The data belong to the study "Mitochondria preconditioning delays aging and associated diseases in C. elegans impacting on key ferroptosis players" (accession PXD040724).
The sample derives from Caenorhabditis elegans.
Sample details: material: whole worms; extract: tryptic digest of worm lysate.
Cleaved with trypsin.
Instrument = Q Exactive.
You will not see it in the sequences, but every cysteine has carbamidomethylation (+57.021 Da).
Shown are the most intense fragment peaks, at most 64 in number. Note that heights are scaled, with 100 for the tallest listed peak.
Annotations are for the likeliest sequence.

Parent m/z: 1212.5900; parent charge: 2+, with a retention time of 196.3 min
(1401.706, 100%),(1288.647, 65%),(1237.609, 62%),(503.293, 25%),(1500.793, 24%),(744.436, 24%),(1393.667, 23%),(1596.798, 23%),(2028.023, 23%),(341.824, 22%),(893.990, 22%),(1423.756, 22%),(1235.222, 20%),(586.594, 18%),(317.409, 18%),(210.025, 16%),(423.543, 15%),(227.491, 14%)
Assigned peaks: y4+ = 503.293, y6+ +QI = 744.436, y11+ = 1288.647, y13+ +VL = 1500.793
Sequence: LAEMSMFNVLSNDVEQISQLR
Confidence: 0.90
Share of listed intensity explained: 26%; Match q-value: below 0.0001; Neutral mass: 2423.165 Da; Order taken from the database: L1-N8, V9-L10, S11-E15, Q16-I17, S18-R21